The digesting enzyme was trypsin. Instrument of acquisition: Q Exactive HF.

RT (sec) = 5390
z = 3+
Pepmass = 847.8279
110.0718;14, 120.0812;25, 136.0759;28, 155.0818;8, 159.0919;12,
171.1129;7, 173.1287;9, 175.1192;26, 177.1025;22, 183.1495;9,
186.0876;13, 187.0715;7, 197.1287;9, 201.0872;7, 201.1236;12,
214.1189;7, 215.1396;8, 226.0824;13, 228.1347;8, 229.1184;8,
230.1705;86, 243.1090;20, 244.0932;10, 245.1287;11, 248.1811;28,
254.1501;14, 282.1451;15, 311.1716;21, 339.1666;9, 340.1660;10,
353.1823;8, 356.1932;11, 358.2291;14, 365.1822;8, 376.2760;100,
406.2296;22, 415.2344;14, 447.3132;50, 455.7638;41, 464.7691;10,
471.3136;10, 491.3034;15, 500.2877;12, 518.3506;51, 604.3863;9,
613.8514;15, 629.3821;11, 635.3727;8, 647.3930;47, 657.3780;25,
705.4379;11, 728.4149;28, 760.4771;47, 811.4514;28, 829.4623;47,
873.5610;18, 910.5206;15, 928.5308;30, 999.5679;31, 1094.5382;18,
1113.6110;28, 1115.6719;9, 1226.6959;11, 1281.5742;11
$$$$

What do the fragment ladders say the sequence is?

The precursor's neutral mass is 2540.462 Da, given m/z 847.8279 and charge 3+.

Stepping through the y ions from the C-terminus, beginning from water plus a proton (19.018):
y1 376.2760: +357.2582 = K(+229.16)
y2 447.3132: +71.0372 = A
y3 518.3506: +71.0374 = A
y4 647.3930: +129.0424 = E
y5 760.4771: +113.0841 = L/I
y6 873.5610: +113.0839 = L/I
y8 1115.6719: +242.1109 = a gap, perhaps E + L/I, or N + Q
Remainder from the last y ion to MH+: 1425.80 = a stretch of undetermined residues

From the N-terminus, the b series, with one proton (1.007) as its origin:
b1 358.2291: +357.2218 = Q with the terminal +229.16
b2 471.3136: +113.0845 = L/I
b 657.3780: +186.0644 = a gap, perhaps W, or A + D, or E + G
b 728.4149: +71.0369 = A
b 829.4623: +101.0474 = T
b 928.5308: +99.0685 = V
b 999.5679: +71.0371 = A
b 1113.6110: +114.0431 = N
b 1226.6959: +113.0849 = L/I

Given the precursor mass, the b ion at 1226.6959 and the y ion at 1115.6719 break bonds that are 200.11 apart: a gap, perhaps L/I + S, or T + V

Combined: (tmt)-QL<gap 186.0644>ATVANL<gap 200.11><gap 242.1109>LLEAAK(tmt). These steps give only the mass of each gap. Any L could be I.

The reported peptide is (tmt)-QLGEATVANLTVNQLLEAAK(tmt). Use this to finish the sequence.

GE weighs 186.064, for the gap of 186.0644.
TV weighs 200.116, for the gap of 200.11.
NQ weighs 242.102, for the gap of 242.1109.
Calculated mass 2540.458 Da; observed 2540.462 Da.

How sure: 99%
Fragment assignments: 171.1129 [internal-LG], 173.1287 [internal-TV-CO], 186.0876 [internal-AN], 187.0715 [internal-GE], 197.1287 [internal-LT-H2O], 201.0872 [internal-EA], 201.1236 [internal-TV], 214.1189 [internal-VN], 215.1396 [internal-LT], 228.1347 [internal-NL], 230.1705 [whole tag], 243.1090 [internal-NQ], 356.1932 [internal-NQL], 358.2291 [b(1)], 376.2760 [y(1)], 447.3132 [y(2)], 471.3136 [b(2)], 518.3506 [y(3)], 629.3821 [y(4)-H2O], 647.3930 [y(4)], 657.3780 [b(4)], 728.4149 [b(5)], 760.4771 [y(5)], 811.4514 [b(6)-H2O], 829.4623 [b(6)], 873.5610 [y(6)], 910.5206 [b(7)-H2O], 928.5308 [b(7)], 999.5679 [b(8)], 1113.6110 [b(9)], 1115.6719 [y(8)], 1226.6959 [b(10)]